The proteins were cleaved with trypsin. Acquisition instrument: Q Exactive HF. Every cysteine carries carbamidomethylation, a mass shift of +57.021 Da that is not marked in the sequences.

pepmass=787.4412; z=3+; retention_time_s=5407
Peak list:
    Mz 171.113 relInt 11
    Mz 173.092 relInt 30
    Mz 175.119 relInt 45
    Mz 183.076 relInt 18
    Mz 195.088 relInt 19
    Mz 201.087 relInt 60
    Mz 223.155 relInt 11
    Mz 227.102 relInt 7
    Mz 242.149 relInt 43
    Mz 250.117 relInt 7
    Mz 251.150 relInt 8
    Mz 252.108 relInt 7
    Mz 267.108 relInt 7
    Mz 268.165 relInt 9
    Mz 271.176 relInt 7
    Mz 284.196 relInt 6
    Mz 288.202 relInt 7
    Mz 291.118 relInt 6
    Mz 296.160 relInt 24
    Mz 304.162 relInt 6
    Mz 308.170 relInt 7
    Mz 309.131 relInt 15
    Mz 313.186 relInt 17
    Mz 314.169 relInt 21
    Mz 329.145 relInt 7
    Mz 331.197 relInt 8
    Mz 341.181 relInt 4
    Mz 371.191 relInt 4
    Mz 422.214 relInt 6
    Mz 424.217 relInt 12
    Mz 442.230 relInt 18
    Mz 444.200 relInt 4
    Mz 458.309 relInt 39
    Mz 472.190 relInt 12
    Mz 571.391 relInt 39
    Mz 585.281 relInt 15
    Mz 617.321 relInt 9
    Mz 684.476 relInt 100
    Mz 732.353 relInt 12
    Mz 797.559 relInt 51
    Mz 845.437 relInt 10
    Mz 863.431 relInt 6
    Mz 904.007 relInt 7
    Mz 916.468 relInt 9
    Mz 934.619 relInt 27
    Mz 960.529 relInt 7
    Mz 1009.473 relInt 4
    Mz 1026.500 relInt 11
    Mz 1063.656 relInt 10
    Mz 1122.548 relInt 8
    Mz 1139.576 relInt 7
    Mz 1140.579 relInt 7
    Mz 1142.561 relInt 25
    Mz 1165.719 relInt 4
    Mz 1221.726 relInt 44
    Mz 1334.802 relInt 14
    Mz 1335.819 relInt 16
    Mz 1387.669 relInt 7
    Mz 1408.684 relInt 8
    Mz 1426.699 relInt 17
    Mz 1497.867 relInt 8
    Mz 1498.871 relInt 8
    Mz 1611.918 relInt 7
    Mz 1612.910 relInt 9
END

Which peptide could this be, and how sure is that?
EALQLGHNYIGTEHILLGLIR (secure)

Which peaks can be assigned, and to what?
int. LG (171.113); a2 (173.092); y1 (175.119); b2-H2O (183.076); int. GH (195.088); b2 (201.087); int. HI-CO (223.155); int. LQ (242.149); int. HI (251.150); int. HN (252.108); int. EH (267.108); y2-NH3 (271.176); int. LLG (284.196); y2 (288.202); b3-H2O (296.160); int. LGH (308.170); int. GHN (309.131); int. ALQ (313.186); b3 (314.169); int. LGHN (422.214); b4-H2O (424.217); b4 (442.230); y4 (458.309); int. GHNY (472.190); y5 (571.391); y6 (684.476); y7 (797.559); b8-H2O (845.437); b8 (863.431); y8 (934.619); b9-NH3 (1009.473); b9 (1026.500); y9 (1063.656); b10-NH3 (1122.548); b10 (1139.576); b10 13C (1140.579); y11 (1221.726); y12 (1334.802); b13-H2O (1408.684); b13 (1426.699); y13 (1497.867); y13 13C (1498.871); y14 (1611.918); y14 13C (1612.910)

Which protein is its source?
NDP-hexose 4-ketoreductase (NS220_05390, A0A147EZZ6, Microbacterium testaceum), residues 94 to 114; number of other genes with the same peptide: 5.

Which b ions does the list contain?
b2, b3, b4, b8, b9, b10 and b13.

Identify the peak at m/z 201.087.
m/z 201.087 = b2; the first 2 residues (EA), charge 1+.

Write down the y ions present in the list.
y1, y2, y4, y5, y6, y7, y8, y9, y11, y12, y13 and y14.